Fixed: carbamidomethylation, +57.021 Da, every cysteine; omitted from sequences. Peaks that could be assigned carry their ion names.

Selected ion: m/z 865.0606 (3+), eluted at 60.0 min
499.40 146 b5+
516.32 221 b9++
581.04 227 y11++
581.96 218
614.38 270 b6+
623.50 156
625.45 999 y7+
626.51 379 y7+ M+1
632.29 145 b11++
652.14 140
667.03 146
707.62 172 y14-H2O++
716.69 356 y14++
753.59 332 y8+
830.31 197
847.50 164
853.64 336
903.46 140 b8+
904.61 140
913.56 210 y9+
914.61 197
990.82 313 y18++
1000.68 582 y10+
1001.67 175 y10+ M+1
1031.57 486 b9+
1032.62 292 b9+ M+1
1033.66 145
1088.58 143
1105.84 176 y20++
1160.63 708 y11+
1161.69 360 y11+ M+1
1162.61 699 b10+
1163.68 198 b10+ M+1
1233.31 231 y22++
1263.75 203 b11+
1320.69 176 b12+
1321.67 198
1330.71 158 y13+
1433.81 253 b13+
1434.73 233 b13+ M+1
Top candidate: GAVRDDCEQMTGLCSCKPGVAGPK (0.99)
Molecular formula: C103H173N33O37S4
Calculated mass: 2592.1553 Da
Precursor error: +1.8 ppm
Intensity explained: 80%
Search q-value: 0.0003
Measured neutral mass: 2592.160 Da
Order taken from the database: G1-A2, V3-R4, C7-E8, P18-K24

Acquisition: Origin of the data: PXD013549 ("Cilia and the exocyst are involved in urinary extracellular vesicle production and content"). The material is from Canis lupus familiaris. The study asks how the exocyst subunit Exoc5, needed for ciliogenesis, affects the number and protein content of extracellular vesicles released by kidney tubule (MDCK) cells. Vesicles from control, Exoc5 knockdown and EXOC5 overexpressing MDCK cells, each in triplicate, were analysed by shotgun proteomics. Sample conditions: strain: MDCK; material: extracellular vesicles from conditioned medium; medium: MEM with 5% exosome-depleted FBS; extract: ultracentrifugation pellet, tryptic digest. Proteins were proteolysed with trypsin. The mass spectrometer was LTQ Orbitrap Elite. Expect fragment mass errors of up to 0.5 m/z.